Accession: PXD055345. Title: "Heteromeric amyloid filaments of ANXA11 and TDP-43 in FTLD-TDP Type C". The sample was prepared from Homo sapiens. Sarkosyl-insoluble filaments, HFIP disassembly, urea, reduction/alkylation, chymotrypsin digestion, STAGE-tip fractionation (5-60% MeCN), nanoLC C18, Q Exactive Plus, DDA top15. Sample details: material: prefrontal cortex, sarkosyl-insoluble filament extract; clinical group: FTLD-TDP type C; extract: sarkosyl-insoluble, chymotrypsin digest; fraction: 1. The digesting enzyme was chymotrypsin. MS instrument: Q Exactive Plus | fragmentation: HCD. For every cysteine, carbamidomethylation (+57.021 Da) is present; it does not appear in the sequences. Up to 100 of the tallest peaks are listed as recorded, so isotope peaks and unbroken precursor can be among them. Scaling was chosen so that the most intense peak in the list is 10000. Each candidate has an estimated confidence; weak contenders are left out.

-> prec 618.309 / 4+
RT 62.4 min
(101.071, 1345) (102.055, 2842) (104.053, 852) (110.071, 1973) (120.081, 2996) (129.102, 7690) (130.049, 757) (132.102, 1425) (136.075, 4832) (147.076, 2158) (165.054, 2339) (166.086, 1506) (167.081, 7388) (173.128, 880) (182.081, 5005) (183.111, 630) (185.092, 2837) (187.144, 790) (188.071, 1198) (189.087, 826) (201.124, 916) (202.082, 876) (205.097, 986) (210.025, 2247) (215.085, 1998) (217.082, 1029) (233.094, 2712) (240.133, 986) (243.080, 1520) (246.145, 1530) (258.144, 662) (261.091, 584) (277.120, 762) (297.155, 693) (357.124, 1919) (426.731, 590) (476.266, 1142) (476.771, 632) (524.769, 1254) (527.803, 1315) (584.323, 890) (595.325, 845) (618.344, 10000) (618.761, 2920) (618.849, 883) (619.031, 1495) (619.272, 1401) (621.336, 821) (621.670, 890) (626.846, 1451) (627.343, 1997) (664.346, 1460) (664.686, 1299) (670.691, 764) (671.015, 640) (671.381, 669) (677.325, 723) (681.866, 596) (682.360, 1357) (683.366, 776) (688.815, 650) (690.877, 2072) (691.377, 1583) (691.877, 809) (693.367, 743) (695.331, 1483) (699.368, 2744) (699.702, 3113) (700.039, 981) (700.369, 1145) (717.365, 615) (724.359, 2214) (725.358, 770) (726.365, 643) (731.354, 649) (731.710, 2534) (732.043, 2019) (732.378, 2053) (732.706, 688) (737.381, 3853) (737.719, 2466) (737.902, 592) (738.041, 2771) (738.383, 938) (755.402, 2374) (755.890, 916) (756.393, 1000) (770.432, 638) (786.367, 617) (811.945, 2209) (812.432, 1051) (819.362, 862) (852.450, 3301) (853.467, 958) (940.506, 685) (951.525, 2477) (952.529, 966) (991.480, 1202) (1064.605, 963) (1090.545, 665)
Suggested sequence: EMNSEEKLEQSTIVKERGTVY
Confidence: high, 99%
Not ruled out: none close
Mods: none | Molecular formula: C104H172N28O39S | Theoretical neutral mass: 2469.2057 Da | Matched intensity: 41% | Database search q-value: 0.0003 | Protein's organism: Homo sapiens | Neutral mass: 2469.207 Da | Stretches of unproven order: E1-M2, S4-E5, S11-T12, R17-V20
Assignments: immonium Q = 101.071, a1 = 102.055, immonium M = 104.053, immonium Y = 136.075, y1 = 182.081, a2 = 233.094, internal GTV-H2O = 240.133, b2-H2O = 243.080, internal GTV = 258.144, b2 = 261.091, b3-H2O = 357.124, y7++ = 426.731, y8++ = 476.266, y8++ iso1 = 476.771, y15+++ = 584.323, y5 = 595.325, y11++ = 626.846, y16+++ = 627.343, y12-H2O++ = 681.866, y12-NH3++ = 682.360, y12++ = 690.877, y12++ iso1 = 691.377, y12++ iso2 = 691.877, y18+++ = 699.368, y18+++ iso1 = 699.702, y18+++ iso2 = 700.039, y18+++ iso3 = 700.369, y6 = 724.359, y6 iso1 = 725.358, y6 iso2 = 726.365, y19+++ = 737.381, y19+++ iso1 = 737.719, y13++ = 755.402, y14++ = 811.945, y7 = 852.450, y16++ = 940.506, y8 = 951.525, y8 iso1 = 952.529, y9 = 1064.605